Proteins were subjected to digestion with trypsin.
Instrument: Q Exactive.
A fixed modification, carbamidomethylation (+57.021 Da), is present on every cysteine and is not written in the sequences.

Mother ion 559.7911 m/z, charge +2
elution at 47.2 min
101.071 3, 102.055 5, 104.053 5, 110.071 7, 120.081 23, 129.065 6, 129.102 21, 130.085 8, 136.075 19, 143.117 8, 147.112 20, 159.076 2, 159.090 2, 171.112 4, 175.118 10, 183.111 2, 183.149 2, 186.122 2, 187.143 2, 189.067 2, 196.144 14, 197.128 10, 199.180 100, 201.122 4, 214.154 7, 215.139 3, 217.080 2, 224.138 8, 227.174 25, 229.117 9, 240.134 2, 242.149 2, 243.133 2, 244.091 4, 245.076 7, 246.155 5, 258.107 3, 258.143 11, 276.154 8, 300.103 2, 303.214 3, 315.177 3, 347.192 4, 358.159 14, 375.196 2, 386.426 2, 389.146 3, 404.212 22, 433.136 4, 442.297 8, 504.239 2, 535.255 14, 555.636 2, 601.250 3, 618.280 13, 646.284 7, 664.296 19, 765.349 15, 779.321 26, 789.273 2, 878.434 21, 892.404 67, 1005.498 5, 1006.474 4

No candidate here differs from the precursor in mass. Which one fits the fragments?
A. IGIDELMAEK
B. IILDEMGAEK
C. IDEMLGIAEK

Choose B, IILDEMGAEK.

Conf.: 99%
Labelled peaks: 199.180 (a2), 892.404 (y8), 779.321 (y7), 227.174 (b2), 404.212 (y4), 129.102 (y1-H2O), 147.112 (y1), 664.296 (y6), 358.159 (internal LDE), 535.255 (y5), 258.143 (y2-H2O), 229.117 (internal LD), 130.085 (y1-NH3), 276.154 (y2), 245.076 (internal DE), 646.284 (y6-H2O), 129.065 (internal GA), 1005.498 (y9), 102.055 (Imm-E), 104.053 (Imm-M), 433.136 (internal DEMG), 201.122 (internal LD-CO), 347.192 (y3), 258.107 (internal GAE), 389.146 (internal EMGA), 101.071 (internal GA-CO), 189.067 (internal MG), 217.080 (internal DE-CO)
Probable co-eluting peptide: QLIFNEEAR, 2+, precursor 560.29. Ions: 175.118 (y1), 242.149 (b2), 246.155 (y2), 375.196 (y3), 504.239 (y4), 618.280 (y5), 765.349 (y6), 878.434 (y7)